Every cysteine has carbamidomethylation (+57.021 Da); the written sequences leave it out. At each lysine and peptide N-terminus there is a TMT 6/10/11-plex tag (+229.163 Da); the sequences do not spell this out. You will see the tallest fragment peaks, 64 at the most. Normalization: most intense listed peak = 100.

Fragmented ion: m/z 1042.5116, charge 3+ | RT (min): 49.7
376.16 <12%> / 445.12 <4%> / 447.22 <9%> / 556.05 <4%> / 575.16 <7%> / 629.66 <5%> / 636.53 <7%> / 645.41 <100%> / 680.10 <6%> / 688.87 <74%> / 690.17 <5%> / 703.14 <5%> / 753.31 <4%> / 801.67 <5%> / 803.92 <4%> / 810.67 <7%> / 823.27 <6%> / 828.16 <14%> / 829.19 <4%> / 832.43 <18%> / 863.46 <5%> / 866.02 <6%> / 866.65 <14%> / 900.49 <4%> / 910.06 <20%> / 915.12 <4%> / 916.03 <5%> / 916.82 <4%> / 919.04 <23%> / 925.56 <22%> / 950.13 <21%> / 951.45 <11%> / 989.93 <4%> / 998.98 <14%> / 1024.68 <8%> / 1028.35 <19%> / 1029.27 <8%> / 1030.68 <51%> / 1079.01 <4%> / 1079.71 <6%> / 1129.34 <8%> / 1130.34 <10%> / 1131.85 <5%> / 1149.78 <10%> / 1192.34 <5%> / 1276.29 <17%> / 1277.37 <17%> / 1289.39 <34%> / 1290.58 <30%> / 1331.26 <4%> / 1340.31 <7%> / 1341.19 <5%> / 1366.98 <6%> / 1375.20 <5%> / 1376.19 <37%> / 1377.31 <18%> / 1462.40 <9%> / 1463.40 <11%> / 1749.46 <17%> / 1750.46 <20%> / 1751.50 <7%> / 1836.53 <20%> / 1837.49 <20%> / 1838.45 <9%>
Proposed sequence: QSPQSASLTFGEGTESPGGQSCQQAK
Reliability: near certain, 98%
Mods: only the fixed ones; Elemental formula: C124[13C]8H211N35[15N]2O48S; Precursor mass error: -0.2 ppm; Backbone bonds with an ion: 19 of 25; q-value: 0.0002; Precursor neutral mass: 3124.513 Da; Stretches of unproven order: Q1-S2, P3-A6, G11-E12
Identified fragments:
- y1, 376.16
- b2, 445.12
- y2, 447.22
- y3, 575.16
- y10(2+), 645.41
- y11(2+), 688.87
- y4, 703.14
- y12(2+), 753.31
- b14-H2O(2+), 801.67
- y13(2+), 803.92
- b14(2+), 810.67
- y14-H2O(2+), 823.27
- b6, 828.16
- b6 isotope, 829.19
- y14(2+), 832.43
- b15-H2O(2+), 866.02
- b7, 915.12
- y16-H2O(2+), 916.03
- b16(2+), 919.04
- y16(2+), 925.56
- y6, 950.13
- y17(2+), 998.98
- b19(2+), 1024.68
- b8, 1028.35
- b8 isotope, 1029.27
- b9, 1129.34
- b21(2+), 1131.85
- y20(2+), 1149.78
- y9, 1192.34
- b10, 1276.29
- b10 isotope, 1277.37
- y10, 1289.39
- y10 isotope, 1290.58
- y11, 1376.19
- y11 isotope, 1377.31
- b12, 1462.40
- b15, 1749.46
- b15 isotope, 1750.46
- b16, 1836.53
- b16 isotope, 1837.49

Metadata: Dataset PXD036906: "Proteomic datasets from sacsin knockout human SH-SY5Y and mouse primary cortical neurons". The sample material stems from Mus musculus. Proteolytic enzyme: trypsin. MS/MS fragmentation: CID. The fragment scans are low resolution (about ±0.5 m/z).